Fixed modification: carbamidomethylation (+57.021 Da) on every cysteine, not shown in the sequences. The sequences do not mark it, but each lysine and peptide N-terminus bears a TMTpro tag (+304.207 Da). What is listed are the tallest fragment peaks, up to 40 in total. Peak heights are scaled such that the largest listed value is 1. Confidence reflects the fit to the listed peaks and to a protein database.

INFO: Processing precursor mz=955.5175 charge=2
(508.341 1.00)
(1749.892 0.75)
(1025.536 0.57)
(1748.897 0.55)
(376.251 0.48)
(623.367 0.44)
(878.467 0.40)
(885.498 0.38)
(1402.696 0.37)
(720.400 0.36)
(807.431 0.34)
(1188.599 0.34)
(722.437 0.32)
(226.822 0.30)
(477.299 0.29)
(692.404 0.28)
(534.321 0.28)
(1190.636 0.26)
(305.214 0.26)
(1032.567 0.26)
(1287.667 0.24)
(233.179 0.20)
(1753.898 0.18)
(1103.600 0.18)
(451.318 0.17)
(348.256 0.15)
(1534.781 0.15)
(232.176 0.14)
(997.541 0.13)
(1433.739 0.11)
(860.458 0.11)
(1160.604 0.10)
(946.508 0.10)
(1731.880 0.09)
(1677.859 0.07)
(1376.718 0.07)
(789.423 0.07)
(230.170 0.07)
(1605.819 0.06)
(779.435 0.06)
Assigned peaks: 451.318 (y1); 508.341 (y2); 623.367 (y3); 722.437 (y4); 885.498 (y5); 1032.567 (y6); 1103.600 (y7); 1190.636 (y8); 1376.718 (y9); 1433.739 (y10); 1534.781 (y11); 376.251 (b1); 477.299 (b2); 534.321 (b3); 720.400 (b4); 807.431 (b5); 878.467 (b6); 1025.536 (b7); 1188.599 (b8); 1287.667 (b9); 1402.696 (b10); 789.423 (b5-H2O); 860.458 (b6-H2O); 348.256 (a1); 692.404 (a4); 779.435 (a5); 997.541 (a7); 1160.604 (a8); 946.508 (precursor-H2O²⁺); 305.214 (whole tag)
Hits:
1) ATGWSAFYVDGK (99%)
Mods: only the fixed ones
Precursor error: -1.4 ppm
Intensity explained: 77%
Backbone bonds with an ion: 11 of 11
Residues whose order the peaks leave open: none

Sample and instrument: Protease for the digest: trypsin. These spectra were measured on Orbitrap Fusion Lumos.